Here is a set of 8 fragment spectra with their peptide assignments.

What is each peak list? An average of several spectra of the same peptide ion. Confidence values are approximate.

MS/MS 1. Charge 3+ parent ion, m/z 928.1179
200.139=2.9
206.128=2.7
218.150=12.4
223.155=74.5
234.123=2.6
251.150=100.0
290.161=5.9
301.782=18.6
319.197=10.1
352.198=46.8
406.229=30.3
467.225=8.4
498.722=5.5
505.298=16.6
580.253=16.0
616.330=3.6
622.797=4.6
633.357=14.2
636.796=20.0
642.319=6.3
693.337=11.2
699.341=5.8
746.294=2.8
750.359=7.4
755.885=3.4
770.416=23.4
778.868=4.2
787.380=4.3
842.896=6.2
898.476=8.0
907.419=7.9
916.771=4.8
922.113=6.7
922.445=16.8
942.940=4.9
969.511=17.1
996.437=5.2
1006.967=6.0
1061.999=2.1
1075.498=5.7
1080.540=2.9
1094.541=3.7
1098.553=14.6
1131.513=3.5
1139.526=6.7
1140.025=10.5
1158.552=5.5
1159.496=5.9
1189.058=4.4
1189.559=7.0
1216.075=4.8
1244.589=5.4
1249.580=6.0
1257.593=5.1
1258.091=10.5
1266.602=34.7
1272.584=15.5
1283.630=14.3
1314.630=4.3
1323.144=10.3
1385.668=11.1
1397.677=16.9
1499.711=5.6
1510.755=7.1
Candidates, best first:
1. HLTDEERDYIINGQEAQHQVSTAK - 0.99
Monoisotopic mass: 2781.3318 Da | Taxon: Escherichia coli | Residues whose order the peaks leave open: E5-D8, A23-K24
Annotated peaks: 200.139 is y2-H2O, 218.150 is y2, 223.155 is a2, 251.150 is b2, 319.197 is y3, 352.198 is b3, 406.229 is y4, 467.225 is b4, 498.722 is b8++, 505.298 is y5, 580.253 is b9++, 616.330 is y6-NH3, 633.357 is y6, 636.796 is b10++, 642.319 is y12++, 693.337 is b11++, 699.341 is y13++, 750.359 is b12++, 755.885 is y14++, 770.416 is y7, 778.868 is b13++, 842.896 is b14++, 898.476 is y8, 907.419 is b15++, 922.113 is parent-H2O+++, 922.445 is parent-NH3+++, 942.940 is b16++, 969.511 is y9, 996.437 is b8, 1006.967 is b17++, 1075.498 is b18++, 1080.540 is y10-H2O, 1098.553 is y10, 1131.513 is a9, 1139.526 is b19++, 1140.025 is b19++ isotope, 1158.552 is y20++, 1159.496 is b9, 1189.058 is b20++, 1189.559 is b20++ isotope, 1216.075 is y21++, 1244.589 is a10, 1257.593 is y22-H2O++, 1258.091 is y22-NH3++, 1266.602 is y22++, 1272.584 is b10, 1283.630 is y12, 1314.630 is y23-NH3++, 1323.144 is y23++, 1385.668 is b11, 1397.677 is y13, 1499.711 is b12, 1510.755 is y14

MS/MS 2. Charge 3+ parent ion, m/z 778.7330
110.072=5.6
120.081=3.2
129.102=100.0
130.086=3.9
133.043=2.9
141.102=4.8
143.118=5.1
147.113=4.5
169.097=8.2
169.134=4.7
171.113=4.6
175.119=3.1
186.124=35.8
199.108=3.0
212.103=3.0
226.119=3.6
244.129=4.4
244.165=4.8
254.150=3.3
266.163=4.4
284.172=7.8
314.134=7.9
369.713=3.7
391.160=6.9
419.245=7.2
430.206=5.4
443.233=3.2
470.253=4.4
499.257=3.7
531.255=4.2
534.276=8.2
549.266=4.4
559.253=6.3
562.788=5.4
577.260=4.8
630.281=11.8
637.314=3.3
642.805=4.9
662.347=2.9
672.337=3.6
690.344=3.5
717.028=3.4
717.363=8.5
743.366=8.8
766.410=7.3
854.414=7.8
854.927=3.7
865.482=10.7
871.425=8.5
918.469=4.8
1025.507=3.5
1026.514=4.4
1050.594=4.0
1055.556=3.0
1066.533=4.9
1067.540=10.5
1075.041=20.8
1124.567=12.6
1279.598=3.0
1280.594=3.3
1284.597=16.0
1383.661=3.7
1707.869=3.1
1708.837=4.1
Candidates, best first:
1. GKPTDKPNLVC[Carbamidomethyl]GPVQIC[Carbamidomethyl]WHK - 0.99
Monoisotopic mass: 2333.1773 Da | Residues whose order the peaks leave open: G1-K2, T4-D5, K6-L9, P13-V14
Annotated peaks: 110.072 is H immonium, 129.102 is y1-H2O, 130.086 is y1-NH3, 133.043 is C(cam) immonium, 147.113 is y1, 169.097 is b2-NH3, 171.113 is int PT-CO, 186.124 is b2, 199.108 is int PT, 212.103 is int PN, 244.129 is int DK, 254.150 is int GPV, 266.163 is y2-H2O, 284.172 is y2, 314.134 is int PTD, 430.206 is int LVC[Carbamidomethyl]G, 470.253 is y3, 499.257 is b5, 534.276 is y8++, 562.788 is y9++, 630.281 is y4, 642.805 is y10++, 717.028 is y18+++, 717.363 is y18+++ isotope, 743.366 is y5, 871.425 is y6, 918.469 is y15++, 1026.514 is y17++, 1050.594 is b10, 1066.533 is y18-NH3++, 1067.540 is y8, 1075.041 is y18++, 1124.567 is y9, 1284.597 is y10, 1383.661 is y11

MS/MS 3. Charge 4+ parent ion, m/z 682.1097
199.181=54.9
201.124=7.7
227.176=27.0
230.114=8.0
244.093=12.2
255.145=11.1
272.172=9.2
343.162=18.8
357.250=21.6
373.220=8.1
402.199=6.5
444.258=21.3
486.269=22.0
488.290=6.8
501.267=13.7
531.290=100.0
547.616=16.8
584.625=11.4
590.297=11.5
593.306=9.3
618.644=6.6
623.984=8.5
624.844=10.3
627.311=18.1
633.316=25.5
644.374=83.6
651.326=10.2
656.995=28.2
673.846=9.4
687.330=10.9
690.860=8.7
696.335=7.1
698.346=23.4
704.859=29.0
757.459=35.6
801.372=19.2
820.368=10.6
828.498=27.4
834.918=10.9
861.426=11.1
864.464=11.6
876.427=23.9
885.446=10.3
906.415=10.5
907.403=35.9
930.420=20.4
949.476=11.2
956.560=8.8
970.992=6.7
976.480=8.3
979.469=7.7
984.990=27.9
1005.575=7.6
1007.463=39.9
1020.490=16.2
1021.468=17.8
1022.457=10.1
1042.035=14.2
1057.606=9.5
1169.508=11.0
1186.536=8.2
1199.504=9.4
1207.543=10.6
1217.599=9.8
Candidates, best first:
1. GTKDQIFNNPRHPYTQALLSATPR - 0.99
Monoisotopic mass: 2724.4096 Da | Taxon: Escherichia coli | Residues whose order the peaks leave open: G1-D4, Q5-H12, P13-Y14, P23-R24
Annotated peaks: 199.181 is int LL-CO, 201.124 is int LS, 227.176 is int LL, 230.114 is int TQ, 244.093 is int DQ, 255.145 is y2-NH3, 272.172 is y2, 373.220 is y3, 402.199 is b4, 444.258 is y4, 531.290 is y5, 633.316 is b16+++, 644.374 is y6, 656.995 is b17+++, 704.859 is b12++, 757.459 is y7, 828.498 is y8, 834.918 is b14++, 885.446 is b15++, 949.476 is b16++, 956.560 is y9, 976.480 is b17-NH3++, 984.990 is b17++, 1057.606 is y10

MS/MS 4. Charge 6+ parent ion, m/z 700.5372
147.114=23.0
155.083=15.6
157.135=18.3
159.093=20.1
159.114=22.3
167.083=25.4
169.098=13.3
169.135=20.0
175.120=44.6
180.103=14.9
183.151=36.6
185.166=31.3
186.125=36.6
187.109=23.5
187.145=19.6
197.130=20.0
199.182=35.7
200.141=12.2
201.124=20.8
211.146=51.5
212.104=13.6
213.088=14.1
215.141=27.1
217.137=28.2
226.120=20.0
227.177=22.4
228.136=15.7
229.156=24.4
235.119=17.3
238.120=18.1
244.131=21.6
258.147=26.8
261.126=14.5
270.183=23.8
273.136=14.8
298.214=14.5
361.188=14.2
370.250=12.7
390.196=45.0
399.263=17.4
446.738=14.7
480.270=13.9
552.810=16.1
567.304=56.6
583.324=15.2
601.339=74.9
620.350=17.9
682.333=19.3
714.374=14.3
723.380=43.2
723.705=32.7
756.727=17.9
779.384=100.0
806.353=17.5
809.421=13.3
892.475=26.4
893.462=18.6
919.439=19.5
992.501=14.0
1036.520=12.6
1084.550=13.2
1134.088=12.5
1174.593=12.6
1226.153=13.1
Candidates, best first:
1. GKLAIVIDDFGYRPHNENQVLAMPSAISVAVLPDSPHAR - 0.90
Monoisotopic mass: 4197.1793 Da | Taxon: Escherichia coli | Residues whose order the peaks leave open: G1-K2, L3-A4, I5-Q19, L21-A22, M23-V31, P36-A38
Annotated peaks: 169.098 is b2-NH3, 175.120 is y1, 186.125 is b2, 258.147 is int SVA, 270.183 is int VAV, 298.214 is int LAI, 370.250 is b4, 390.196 is y7++, 446.738 is y8++, 480.270 is y4, 567.304 is y5, 682.333 is y6, 723.380 is b19+++, 723.705 is b19+++ isotope, 779.384 is y7, 892.475 is y8, 1084.550 is b19++, 1134.088 is b20++, 1226.153 is b22++

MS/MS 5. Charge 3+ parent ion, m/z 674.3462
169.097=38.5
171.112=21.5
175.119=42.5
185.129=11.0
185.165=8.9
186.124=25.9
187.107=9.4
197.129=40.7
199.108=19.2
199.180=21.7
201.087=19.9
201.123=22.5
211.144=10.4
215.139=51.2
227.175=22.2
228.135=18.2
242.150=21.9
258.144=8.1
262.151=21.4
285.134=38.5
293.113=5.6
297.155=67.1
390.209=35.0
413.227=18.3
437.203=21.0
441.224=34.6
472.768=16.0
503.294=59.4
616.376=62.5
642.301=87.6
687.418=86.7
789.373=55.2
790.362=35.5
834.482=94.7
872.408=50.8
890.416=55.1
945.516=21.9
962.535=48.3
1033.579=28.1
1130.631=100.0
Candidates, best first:
1. HFGVSN[Deamidated]FTPAQFALLQSR - 0.99
Monoisotopic mass: 2020.0167 Da | Taxon: Escherichia coli | Residues whose order the peaks leave open: H1-F2, G3-V4, S5-T8
Annotated peaks: 169.097 is int PA, 171.112 is int TP-CO, 175.119 is y1, 185.129 is int AL, 187.107 is int VS, 199.108 is int TP, 199.180 is int LL-CO, 227.175 is int LL, 242.150 is int LQ, 262.151 is y2, 285.134 is b2, 297.155 is int PAQ, 390.209 is y3, 413.227 is a4, 441.224 is b4, 472.768 is y8-H2O++, 503.294 is y4, 616.376 is y5, 687.418 is y6, 834.482 is y7, 945.516 is y8-NH3, 962.535 is y8, 1033.579 is y9, 1130.631 is y10

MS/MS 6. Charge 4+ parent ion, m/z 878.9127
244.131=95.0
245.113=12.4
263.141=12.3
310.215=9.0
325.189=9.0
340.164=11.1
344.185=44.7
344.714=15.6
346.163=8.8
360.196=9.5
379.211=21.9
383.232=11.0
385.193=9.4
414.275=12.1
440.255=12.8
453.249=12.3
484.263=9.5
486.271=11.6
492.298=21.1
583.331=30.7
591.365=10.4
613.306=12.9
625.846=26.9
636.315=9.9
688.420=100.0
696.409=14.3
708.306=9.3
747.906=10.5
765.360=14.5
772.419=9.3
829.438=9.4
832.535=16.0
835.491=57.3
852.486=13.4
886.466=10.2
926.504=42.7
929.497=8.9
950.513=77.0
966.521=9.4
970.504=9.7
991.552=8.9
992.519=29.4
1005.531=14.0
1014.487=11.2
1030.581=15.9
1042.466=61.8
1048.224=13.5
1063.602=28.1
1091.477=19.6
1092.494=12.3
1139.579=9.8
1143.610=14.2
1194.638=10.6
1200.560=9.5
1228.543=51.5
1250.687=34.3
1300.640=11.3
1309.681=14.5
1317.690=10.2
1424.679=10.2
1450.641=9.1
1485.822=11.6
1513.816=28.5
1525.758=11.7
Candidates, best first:
1. GQEHALENYWPVMGVEFSEDMLDFPVLFGR - 0.99
Monoisotopic mass: 3511.6217 Da | Residues whose order the peaks leave open: G1-L6, N8-Y9, P11-V12, M13-F17, S18-E19, F28-R30
Annotated peaks: 310.215 is int PVL, 344.714 is y6++, 379.211 is y3, 385.193 is int PVMG, 484.263 is int PVMGV, 492.298 is y4, 591.365 is y5, 613.306 is int PVMGVE, 636.315 is b6, 688.420 is y6, 765.360 is b7, 835.491 is y7, 950.513 is y8, 1042.466 is b9, 1063.602 is y9, 1194.638 is y10, 1200.560 is a10, 1228.543 is b10, 1309.681 is y11, 1424.679 is b12, 1525.758 is y13

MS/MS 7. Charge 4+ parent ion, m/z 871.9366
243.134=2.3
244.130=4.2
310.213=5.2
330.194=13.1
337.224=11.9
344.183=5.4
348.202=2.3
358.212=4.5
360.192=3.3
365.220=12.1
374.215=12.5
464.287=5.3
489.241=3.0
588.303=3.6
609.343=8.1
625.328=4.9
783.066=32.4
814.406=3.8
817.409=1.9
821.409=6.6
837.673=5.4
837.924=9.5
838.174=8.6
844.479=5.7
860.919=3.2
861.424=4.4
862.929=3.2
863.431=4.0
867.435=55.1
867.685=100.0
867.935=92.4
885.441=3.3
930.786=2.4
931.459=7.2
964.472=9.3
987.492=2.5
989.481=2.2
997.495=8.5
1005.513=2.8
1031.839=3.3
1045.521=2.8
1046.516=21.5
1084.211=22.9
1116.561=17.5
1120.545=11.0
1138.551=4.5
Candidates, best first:
1. HPLFVTNVDDTRLDDIAAWTYRAPVEDQAR - 0.99
Monoisotopic mass: 3483.7171 Da | Taxon: Escherichia coli | Residues whose order the peaks leave open: F4-V5, N7-D9, T11-R12, L13-D14, D15-I16, W19-R22, P24-E26, Q28-R30
Annotated peaks: 330.194 is b3-H2O, 348.202 is b3, 358.212 is int PLF, 374.215 is y3, 489.241 is y4, 783.066 is y20+++, 814.406 is y7, 817.409 is y14++, 821.409 is y21+++, 837.673 is y29++++, 837.924 is y29++++ isotope, 838.174 is y29++++ 2nd isotope, 860.919 is b15-H2O++, 861.424 is b15-H2O++ isotope, 867.435 is b22+++, 867.685 is parent-NH3++++, 867.935 is parent-NH3++++ isotope, 885.441 is y8, 930.786 is y24+++, 931.459 is y16++, 964.472 is y25+++, 997.495 is b18++, 1005.513 is b9-H2O, 1045.521 is y18++, 1046.516 is y27+++, 1084.211 is y28+++, 1116.561 is y29+++, 1120.545 is b10-H2O, 1138.551 is b10

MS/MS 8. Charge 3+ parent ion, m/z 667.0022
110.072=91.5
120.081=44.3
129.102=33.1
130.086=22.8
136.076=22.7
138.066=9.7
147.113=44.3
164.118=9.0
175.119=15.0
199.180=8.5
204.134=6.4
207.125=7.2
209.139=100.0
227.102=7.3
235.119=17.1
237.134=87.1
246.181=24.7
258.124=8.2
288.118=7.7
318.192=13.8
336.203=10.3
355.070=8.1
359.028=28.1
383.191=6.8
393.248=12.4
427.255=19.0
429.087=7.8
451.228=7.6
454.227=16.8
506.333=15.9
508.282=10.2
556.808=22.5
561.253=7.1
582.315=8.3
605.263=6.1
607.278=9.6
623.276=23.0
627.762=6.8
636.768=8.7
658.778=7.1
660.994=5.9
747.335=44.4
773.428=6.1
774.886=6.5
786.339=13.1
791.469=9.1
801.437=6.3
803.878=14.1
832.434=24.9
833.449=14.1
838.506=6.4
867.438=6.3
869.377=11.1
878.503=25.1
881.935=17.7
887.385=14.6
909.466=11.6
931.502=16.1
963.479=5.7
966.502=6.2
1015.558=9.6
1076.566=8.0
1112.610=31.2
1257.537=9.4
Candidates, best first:
1. HVVDGDYTPHSAVDIFVK - 0.99
Monoisotopic mass: 1997.9847 Da | Taxon: Escherichia coli | Residues whose order the peaks leave open: H1-V2, G5-D6, A12-D14
Annotated peaks: 110.072 is H immonium, 120.081 is F immonium, 129.102 is y1-H2O, 130.086 is y1-NH3, 136.076 is Y immonium, 147.113 is y1, 207.125 is int PH-CO, 209.139 is a2, 235.119 is int PH, 237.134 is b2, 246.181 is y2, 318.192 is b3-H2O, 336.203 is b3, 393.248 is y3, 451.228 is b4, 506.333 is y4, 508.282 is y9++, 556.808 is y10++, 561.253 is b10++, 605.263 is b6-H2O, 607.278 is int PHSAVD, 623.276 is b6, 660.994 is parent-H2O+++, 747.335 is b14++, 774.886 is y14++, 786.339 is b7, 791.469 is y7, 803.878 is b15++, 869.377 is b8-H2O, 878.503 is y8, 881.935 is y16++, 887.385 is b8, 1015.558 is y9, 1112.610 is y10

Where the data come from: Sampled organism(s): Escherichia coli. Fragmented using HCD.